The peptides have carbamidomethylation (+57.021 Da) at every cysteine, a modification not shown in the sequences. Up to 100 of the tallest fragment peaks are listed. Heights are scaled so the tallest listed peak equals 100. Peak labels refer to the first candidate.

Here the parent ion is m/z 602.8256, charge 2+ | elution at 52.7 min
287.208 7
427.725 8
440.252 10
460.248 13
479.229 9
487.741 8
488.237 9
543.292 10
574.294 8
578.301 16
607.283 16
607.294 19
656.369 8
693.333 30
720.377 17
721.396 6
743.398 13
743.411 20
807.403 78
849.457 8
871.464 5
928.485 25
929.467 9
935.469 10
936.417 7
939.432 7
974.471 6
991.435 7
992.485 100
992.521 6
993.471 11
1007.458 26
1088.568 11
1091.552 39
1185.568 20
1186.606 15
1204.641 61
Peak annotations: 460.25 [y4] | 607.28 [y5 +M(ox)] | 720.38 [y6 +L] | 807.40 [y7 +S] | 935.47 [y8 +Q] | 992.49 [y9 +G] | 1091.55 [y10 +V] | 543.29 [y5-CH4SO] | 656.37 [y6-CH4SO] | 871.46 [y8-CH4SO] | 928.49 [y9-CH4SO] | 974.47 [y9-H2O] | 487.74 [y9-H2O++] | 488.24 [y9-NH3++] | 1204.64 [precursor]
Peptide call: LVGQSLM(ox)DIGR, 0.99
PTMs: oxidation on M7
Elemental formula: C50H89N15O17S
Theoretical neutral mass: 1203.6282 Da
Matched intensity: 60%
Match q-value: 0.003

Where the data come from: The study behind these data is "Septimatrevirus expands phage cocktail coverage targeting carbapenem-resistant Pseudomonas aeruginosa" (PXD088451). Peptides were generated by digestion with trypsin. Instrument | timsTOF HT.